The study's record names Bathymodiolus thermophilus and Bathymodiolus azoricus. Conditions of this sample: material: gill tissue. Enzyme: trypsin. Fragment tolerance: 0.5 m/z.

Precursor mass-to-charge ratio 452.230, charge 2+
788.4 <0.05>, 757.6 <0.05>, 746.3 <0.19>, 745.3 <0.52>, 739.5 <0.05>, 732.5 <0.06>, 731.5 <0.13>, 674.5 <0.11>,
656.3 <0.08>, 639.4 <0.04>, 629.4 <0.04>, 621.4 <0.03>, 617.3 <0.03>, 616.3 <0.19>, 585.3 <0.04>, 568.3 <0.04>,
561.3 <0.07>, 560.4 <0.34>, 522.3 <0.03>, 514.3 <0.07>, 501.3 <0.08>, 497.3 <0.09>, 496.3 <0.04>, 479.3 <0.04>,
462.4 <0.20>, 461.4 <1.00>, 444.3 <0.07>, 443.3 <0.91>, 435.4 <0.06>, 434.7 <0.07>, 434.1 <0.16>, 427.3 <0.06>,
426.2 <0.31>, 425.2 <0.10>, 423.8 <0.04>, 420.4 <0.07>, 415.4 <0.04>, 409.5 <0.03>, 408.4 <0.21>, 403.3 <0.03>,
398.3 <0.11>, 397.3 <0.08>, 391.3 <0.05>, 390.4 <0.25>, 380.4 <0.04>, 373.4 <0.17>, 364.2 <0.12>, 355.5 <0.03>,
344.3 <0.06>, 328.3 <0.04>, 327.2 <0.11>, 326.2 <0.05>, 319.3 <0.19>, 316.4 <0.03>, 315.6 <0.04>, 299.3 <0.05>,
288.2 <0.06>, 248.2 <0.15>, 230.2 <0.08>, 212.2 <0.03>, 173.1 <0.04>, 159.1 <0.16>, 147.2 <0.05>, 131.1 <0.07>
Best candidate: N[Deamidated]GGNVAAATK (98%)
Modifications: deamidation on N1; Calculated mass: 902.4458 Da; Matched intensity: 63%; Bonds covered: 9 of 9; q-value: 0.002; Neutral mass: 902.445 Da; Stretches of unproven order: none
Ions assigned: 147.2 y1; 173.1 b2; 212.2 b3-H2O; 248.2 y2; 319.3 y3; 326.2 b4-H2O; 327.2 b4-NH3; 344.3 b4; 373.4 y4-NH3; 390.4 y4; 391.3 y4 13C; 425.2 b5-H2O; 426.2 b5-NH3; 427.3 b5-NH3 13C; 443.3 precursor-H2O^2+; 461.4 y5; 462.4 y5 13C; 496.3 b6-H2O; 497.3 b6-NH3; 514.3 b6; 560.4 y6; 561.3 y6 13C; 568.3 b7-NH3; 585.3 b7; 639.4 b8-NH3; 656.3 b8; 674.5 y7; 731.5 y8; 732.5 y8 13C; 739.5 b9-H2O; 788.4 y9